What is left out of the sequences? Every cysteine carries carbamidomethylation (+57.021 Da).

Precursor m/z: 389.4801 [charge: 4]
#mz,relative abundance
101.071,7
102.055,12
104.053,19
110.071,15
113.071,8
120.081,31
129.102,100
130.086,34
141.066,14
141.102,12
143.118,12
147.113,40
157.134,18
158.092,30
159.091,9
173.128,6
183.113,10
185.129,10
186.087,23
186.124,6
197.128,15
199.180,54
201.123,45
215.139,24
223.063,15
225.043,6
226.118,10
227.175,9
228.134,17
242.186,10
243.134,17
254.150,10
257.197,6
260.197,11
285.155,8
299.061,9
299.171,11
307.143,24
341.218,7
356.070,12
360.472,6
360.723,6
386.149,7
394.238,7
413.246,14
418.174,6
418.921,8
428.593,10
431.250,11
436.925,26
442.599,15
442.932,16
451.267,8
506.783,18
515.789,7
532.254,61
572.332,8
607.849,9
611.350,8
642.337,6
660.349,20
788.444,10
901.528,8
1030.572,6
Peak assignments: {"y1 +K": 147.113, "y2 +C": 307.143, "y4 +PQ": 532.254, "y5 +K": 660.349, "y6 +K": 788.444, "y7 +L": 901.528, "y7++": 451.267, "y8 +E": 1030.572, "y8++": 515.789, "y9++ +I": 572.332, "y10++ +A": 607.849, "b2 +LI": 227.175, "b3 +N": 341.218, "y1-H2O": 129.102, "y1-NH3": 130.086, "y3-NH3": 418.174, "y8-H2O++": 506.783, "a2": 199.180, "internal INA": 299.171, "internal PQC": 386.149, "imm. Q": 101.071, "imm. E": 102.055}
Plausible peptides:
1. LINAIELKKPQCK (near certain)
Molecular formula: C69H123N19O19S
Precursor mass error: -3.2 ppm
Matched intensity: 45%
Bonds covered: 10 of 12
From protein: Methionine--tRNA ligase, cytoplasmic (Mars1, Q68FL6)
Residues: 426-438
Taxon: Mus musculus
Precursor neutral mass: 1553.891 Da
Stretches of unproven order: P10-Q11

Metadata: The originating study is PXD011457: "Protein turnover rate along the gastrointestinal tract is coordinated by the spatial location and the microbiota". The specimen is from Mus musculus. Sample details: fraction: SAX fraction pH 11. For digestion, trypsin was used. Fragmentation = HCD.